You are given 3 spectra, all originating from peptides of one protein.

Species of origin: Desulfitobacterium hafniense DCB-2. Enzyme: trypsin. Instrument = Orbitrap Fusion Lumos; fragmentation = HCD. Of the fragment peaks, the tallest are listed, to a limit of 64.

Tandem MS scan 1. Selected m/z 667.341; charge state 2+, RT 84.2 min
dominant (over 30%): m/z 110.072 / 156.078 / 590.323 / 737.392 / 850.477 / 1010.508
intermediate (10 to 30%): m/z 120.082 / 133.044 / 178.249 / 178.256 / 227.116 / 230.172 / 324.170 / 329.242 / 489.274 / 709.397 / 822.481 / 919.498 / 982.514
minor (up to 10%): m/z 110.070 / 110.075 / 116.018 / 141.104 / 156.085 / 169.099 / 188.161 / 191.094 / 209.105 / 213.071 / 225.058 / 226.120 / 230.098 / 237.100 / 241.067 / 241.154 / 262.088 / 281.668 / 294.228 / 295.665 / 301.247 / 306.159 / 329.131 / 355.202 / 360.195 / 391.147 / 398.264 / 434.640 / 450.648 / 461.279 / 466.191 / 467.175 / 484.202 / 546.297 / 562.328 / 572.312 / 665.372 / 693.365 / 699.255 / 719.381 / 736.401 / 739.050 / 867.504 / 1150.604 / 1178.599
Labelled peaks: 156.078: y1, 737.392: b4, 110.072: imm H, 590.323: b3, 850.477: b5, 1010.508: b6, 709.397: a4, 230.172: whole tag, 324.170: y3, 982.514: a6, 227.116: y2, 489.274: b2, 329.242: b1, 120.082: imm F, 133.044: imm C(cam), 822.481: a5, 562.328: a3, 329.131: int C[Carbamidomethyl]PA, 719.381: b4-18, 572.312: b3-18, 301.247: a1, 1150.604: a8, 209.105: y2-18, 461.279: a2, 484.202: y4, 1178.599: b8, 306.159: y3-18, 141.104: int PA-28, 466.191: y4-18, 262.088: int C[Carbamidomethyl]T, 169.099: int PA
Shortlist:
1) [TMT6plex]-VC[Carbamidomethyl]TFIC[Carbamidomethyl]PAH, probability 99%

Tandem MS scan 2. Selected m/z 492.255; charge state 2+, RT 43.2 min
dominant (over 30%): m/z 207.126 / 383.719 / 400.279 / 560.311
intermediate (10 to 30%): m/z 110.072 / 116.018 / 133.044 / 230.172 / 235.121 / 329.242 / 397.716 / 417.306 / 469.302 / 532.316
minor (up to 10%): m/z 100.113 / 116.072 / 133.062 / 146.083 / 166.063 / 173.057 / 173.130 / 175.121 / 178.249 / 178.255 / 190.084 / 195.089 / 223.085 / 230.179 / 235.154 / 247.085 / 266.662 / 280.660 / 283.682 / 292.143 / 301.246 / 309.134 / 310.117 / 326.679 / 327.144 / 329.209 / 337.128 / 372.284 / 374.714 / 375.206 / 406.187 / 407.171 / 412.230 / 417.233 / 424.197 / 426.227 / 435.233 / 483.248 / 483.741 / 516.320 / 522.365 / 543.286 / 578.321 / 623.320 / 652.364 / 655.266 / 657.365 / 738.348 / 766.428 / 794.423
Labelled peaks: 560.311: b3, 400.279: b2, 207.126: int PH-28, 532.316: a3, 110.072: imm H, 329.242: b1, 230.172: whole tag, 133.044: imm C(cam), 397.716: b5^2, 235.121: int PH, 327.144: y3, 301.246: a1, 424.197: y4, 426.227: b6^2, 173.057: y2-17, 372.284: a2, 483.741: precursor-17^2, 406.187: y4-18, 657.365: b4, 292.143: int PHG, 195.089: int HG, 407.171: y4-17, 483.248: precursor-18^2, 310.117: y3-17, 766.428: a5, 190.084: y2, 655.266: y6, 794.423: b5, 309.134: y3-18, 133.062: y1
Shortlist:
1) [TMT6plex]-VAC[Carbamidomethyl]PHGN, probability 99%

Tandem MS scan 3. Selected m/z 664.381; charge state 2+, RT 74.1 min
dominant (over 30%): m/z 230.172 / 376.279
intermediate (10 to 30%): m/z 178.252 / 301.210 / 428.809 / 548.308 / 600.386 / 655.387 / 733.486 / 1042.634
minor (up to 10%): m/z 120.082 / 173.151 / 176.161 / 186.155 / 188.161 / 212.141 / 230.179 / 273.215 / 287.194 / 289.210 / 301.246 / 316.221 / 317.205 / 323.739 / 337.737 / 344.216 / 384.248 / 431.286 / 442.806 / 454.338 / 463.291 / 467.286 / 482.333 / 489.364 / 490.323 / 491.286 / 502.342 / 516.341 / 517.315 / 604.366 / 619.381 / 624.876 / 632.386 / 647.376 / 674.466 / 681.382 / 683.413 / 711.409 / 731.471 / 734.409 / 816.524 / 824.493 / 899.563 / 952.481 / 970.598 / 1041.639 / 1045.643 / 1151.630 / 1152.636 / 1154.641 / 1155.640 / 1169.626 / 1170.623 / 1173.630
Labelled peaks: 230.172: whole tag, 376.279: y1, 548.308: b4, 619.381: a5, 463.291: a3, 647.376: b5, 734.409: b6, 952.481: b7, 344.216: b2, 491.286: b3, 120.082: imm F, 681.382: y3, 287.194: b1, 316.221: a2
Shortlist:
1) [TMT6plex]-GGFGVSW[Dioxidation]K[TMT6plex], probability 90%

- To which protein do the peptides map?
  Ferredoxin-like protein (Dhaf_2773, B8FX78).

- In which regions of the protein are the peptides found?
  VCTFICPAH (35-43), VACPHGN (69-75), GGFGVSWK (83-90).

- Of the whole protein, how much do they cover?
  Sequence coverage is 26% (24 of 92 residues).